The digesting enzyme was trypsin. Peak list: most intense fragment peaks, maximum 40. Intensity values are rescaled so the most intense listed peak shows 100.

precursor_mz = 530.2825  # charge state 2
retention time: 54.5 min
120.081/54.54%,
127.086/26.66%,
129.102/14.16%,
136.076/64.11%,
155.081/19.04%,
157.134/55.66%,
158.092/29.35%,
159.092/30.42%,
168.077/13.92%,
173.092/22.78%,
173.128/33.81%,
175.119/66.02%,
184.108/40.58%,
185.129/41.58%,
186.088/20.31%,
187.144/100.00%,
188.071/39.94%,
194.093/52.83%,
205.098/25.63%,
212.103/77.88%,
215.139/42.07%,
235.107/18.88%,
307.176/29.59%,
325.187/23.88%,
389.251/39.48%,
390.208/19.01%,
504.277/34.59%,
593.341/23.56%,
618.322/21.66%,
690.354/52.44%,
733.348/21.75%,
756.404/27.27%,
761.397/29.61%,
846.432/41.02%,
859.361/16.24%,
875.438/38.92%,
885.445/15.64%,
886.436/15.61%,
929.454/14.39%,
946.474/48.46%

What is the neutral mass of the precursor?
Applying (m/z − 1.00728) × 2 yields 1058.550 Da.

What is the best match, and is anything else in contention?
IANAWDTLR
Assignment confidence: firm

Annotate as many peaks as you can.
157.134 (a2); 158.092 (y1-17); 159.092 (W immonium); 175.119 (y1); 185.129 (b2); 389.251 (y3); 504.277 (y4); 690.354 (y5); 761.397 (y6); 875.438 (y7); 885.445 (b8); 929.454 (y8-17); 946.474 (y8)

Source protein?
Cytoskeletal protein (PTSG_01774, F2TYX4, Salpingoeca rosetta), residues 173 to 181.

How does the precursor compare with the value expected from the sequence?
With a calculated m/z of 530.2827, the error comes to -0.4 ppm.

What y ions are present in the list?
y1, y3, y4, y5, y6, y7 and y8.